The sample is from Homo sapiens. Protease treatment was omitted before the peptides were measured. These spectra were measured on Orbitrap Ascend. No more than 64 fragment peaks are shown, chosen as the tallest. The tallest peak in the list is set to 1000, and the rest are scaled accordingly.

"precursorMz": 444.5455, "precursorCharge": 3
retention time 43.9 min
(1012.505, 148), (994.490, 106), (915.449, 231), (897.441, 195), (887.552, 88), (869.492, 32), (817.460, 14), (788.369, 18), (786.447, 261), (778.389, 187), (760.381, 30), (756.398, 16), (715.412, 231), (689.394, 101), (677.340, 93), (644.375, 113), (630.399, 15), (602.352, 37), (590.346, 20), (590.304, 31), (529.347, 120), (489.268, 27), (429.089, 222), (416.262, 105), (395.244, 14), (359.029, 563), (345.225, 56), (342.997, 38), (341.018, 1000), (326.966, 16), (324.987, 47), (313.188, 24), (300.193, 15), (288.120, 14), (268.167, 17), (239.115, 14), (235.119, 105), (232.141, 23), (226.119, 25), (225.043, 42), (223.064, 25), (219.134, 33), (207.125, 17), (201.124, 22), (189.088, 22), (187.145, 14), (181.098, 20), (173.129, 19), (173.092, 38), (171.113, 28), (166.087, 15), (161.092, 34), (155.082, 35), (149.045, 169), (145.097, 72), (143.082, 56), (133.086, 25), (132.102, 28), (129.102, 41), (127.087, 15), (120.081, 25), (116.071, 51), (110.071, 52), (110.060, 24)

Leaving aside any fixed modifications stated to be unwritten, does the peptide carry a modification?
None.

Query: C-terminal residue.
Leucine or isoleucine, L/I.

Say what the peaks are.
y8 (915.45) | y8-H2O (897.44) | y7 (778.39) | y9 (1012.51) | y9-H2O (994.49) | y6 (677.34) | immonium H (110.07) | a2 (161.09) | y5 (590.30) | y7-H2O (760.38) | y1 (132.10) | b2 (189.09)

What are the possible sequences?
1. STMPHTSGMNRL | 99%
Apparently also in the isolation window: ATADLALGR (2+), giving b2 (173.09) | y2 (232.14) | y3 (345.23) | y4 (416.26) | y5 (529.35) | y6 (644.38) | y7 (715.41)